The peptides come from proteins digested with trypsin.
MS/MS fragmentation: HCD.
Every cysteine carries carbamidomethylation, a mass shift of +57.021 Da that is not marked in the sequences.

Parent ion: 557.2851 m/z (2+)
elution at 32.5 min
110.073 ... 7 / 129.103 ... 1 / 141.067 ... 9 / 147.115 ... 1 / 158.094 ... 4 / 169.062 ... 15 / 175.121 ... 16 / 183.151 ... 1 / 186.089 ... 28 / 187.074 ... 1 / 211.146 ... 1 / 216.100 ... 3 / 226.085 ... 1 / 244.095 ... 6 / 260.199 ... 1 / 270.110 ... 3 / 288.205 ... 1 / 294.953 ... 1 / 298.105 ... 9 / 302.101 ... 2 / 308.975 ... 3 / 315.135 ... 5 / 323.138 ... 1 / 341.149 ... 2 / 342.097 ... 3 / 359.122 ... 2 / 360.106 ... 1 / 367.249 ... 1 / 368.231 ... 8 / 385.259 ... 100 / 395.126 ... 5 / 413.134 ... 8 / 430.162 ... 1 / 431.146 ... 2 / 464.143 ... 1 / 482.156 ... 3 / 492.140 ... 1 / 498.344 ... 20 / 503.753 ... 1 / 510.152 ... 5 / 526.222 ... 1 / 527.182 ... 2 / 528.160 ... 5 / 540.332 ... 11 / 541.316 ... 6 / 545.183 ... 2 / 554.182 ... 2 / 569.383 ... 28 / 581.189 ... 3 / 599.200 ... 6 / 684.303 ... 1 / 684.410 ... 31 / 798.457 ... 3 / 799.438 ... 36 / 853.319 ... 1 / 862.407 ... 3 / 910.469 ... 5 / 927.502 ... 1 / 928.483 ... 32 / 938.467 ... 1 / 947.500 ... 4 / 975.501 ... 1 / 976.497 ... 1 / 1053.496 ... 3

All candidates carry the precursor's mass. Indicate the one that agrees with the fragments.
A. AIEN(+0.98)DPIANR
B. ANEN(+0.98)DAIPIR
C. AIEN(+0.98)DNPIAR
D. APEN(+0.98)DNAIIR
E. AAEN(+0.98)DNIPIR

Chosen: B (ANEN(+0.98)DAIPIR). Ion matches (b and y): 1 for A, 12 for B, 1 for C, 2 for D and 4 for E.

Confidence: firm, 99%
Matched peaks: 175.121 -> y1; 288.205 -> y2; 385.259 -> y3; 498.344 -> y4; 569.383 -> y5; 684.410 -> y6; 799.438 -> y7; 928.483 -> y8; 186.089 -> b2; 315.135 -> b3; 430.162 -> b4; 545.183 -> b5; 367.249 -> y3-H2O; 368.231 -> y3-NH3; 910.469 -> y8-H2O; 169.062 -> b2-NH3; 298.105 -> b3-NH3; 413.134 -> b4-NH3; 527.182 -> b5-H2O; 528.160 -> b5-NH3; 599.200 -> b6-NH3; 158.094 -> a2; 183.151 -> int IP-CO; 187.074 -> int DA; 211.146 -> int IP; 216.100 -> int NE-CO; 226.085 -> int NE-H2O; 244.095 -> int NE; 302.101 -> int N(+0.98)DA; 342.097 -> int EN(+0.98)D-H2O; 359.122 -> int NEN(+0.98); 360.106 -> int EN(+0.98)D; 431.146 -> int EN(+0.98)DA